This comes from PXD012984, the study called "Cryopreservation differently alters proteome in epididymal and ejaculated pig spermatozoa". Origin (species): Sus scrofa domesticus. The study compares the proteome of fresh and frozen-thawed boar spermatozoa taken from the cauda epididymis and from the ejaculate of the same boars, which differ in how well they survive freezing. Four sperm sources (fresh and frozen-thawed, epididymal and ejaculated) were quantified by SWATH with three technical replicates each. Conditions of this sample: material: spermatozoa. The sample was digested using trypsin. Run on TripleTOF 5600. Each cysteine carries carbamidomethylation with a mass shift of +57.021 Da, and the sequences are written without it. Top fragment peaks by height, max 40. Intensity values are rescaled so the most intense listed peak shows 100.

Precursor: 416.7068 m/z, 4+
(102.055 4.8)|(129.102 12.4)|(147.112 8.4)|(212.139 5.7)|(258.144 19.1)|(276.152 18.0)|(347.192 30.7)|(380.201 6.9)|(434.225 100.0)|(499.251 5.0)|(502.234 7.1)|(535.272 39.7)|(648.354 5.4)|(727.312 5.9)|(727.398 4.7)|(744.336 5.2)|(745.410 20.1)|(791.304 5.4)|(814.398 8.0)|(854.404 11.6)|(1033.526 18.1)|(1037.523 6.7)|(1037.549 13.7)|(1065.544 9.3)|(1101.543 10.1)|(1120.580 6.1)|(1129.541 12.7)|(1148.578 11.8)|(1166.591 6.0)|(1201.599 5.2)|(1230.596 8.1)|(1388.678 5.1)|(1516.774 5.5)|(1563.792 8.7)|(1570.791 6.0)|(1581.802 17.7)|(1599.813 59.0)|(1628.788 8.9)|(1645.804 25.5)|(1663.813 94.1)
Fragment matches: 147.112 [y1+ +K] | 276.152 [y2+ +E] | 347.192 [y3+ +A] | 434.225 [y4+ +S] | 535.272 [y5+ +T] | 648.354 [y6+ +L] | 745.410 [y7+ +P] | 1033.526 [y9+ +CK] | 1516.774 [y13+] | 502.234 [b4+] | 791.304 [b6+ +EC] | 1129.541 [b9+ +KPL] | 1230.596 [b10+ +T] | 1388.678 [b12+ +SA] | 129.102 [y1-H2O+] | 258.144 [y2-H2O+] | 727.398 [y7-H2O+] | 212.139 [b2-CH4SO+] | 727.312 [b6-CH4SO+] | 1065.544 [b9-CH4SO+] | 1166.591 [b10-CH4SO+] | 1101.543 [a9+] | 1663.813 [prec+] | 102.055 [immonium E]
Proposed peptides: {"M(+15.99)KPEECKPLTSAEK": "very high, 99%"}
Modified residues: oxidation on M1; Elemental formula: C69H118N18O25S2; Error: +1.4 ppm; Matched intensity: 69%; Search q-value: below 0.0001; Species: Sus scrofa; Observed mass: 1662.798 Da; Stretches of unproven order: K2-E4